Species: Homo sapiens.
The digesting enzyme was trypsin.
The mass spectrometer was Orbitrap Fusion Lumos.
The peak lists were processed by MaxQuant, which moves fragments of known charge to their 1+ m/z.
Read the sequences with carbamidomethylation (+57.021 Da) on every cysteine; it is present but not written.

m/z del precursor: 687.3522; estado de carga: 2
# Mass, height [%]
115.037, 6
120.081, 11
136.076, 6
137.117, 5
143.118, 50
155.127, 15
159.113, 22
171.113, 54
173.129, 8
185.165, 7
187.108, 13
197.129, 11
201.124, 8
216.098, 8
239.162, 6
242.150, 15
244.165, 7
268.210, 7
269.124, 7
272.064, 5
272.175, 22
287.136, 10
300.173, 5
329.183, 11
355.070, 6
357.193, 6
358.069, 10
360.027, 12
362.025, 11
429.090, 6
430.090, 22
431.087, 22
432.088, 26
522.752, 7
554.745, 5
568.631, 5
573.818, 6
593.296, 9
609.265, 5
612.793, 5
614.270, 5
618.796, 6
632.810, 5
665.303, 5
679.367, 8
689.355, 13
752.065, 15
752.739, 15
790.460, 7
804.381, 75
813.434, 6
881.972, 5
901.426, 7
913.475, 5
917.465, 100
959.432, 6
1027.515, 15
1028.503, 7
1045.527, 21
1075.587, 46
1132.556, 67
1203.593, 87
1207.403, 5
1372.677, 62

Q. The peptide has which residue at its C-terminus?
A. Lysine (K).

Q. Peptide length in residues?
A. It contains 12 residues.

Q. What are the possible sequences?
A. AVASQLDCNFLK(+8), 99%

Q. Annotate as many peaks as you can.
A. F immonium (120.081); y1-H2O (137.117); a2 (143.118); y1 (155.127); b2 (171.113); internal-SQ (216.098); b3 (242.150); y2 (268.210); internal-ASQ-H2O (269.124); internal-ASQ (287.136); b4 (329.183); y10-H2O²⁺ (593.296); y5 (689.355); y6 (804.381); y7 (917.465); b9 (959.432); y8-H2O (1027.515); y8-NH3 (1028.503); y8 (1045.527); y9 (1132.556); y10 (1203.593)

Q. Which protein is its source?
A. 26S proteasome regulatory subunit 10B (PSMC6, P62333), residues 186 to 197.

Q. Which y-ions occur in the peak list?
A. y1, y2, y5, y6, y7, y8, y9 and y10.

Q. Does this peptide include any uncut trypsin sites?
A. Missed sites: 0.

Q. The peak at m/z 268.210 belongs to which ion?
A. Peak m/z 268.210 -> y2: the last 2 residues (LK), charge 1+.